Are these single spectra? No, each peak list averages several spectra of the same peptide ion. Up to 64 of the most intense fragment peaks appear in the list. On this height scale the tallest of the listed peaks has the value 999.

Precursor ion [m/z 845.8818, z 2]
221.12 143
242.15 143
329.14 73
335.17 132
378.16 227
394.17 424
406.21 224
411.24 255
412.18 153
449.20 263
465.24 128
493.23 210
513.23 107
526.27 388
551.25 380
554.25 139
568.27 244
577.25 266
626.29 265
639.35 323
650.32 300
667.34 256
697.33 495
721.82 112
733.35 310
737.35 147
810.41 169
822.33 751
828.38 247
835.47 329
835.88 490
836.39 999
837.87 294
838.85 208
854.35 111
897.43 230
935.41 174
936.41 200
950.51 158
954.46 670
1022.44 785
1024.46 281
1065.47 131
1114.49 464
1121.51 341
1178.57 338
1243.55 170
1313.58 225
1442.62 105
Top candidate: TFEAQC[Carbamidomethyl]GSLAQYGMK (prob. 99%)
Modifications: carbamidomethylation on C6; Molecular formula: C72H111N19O24S2; Explained intensity: 27%; Order taken from the database: T1-F2, Q11-Y12, G13-K15
Labelled peaks:
y3 335.17
y5 626.29
y6 697.33
y7 810.41
y8 897.43
y9 954.46
y10 1114.49
y12 1313.58
y13 1442.62
y13^2+ 721.82
b3 378.16
b4 449.20
b5 577.25
a2 221.12
int EAQ 329.14

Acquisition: In terms of species, the sample is from Zea mays. Fragmented using CID.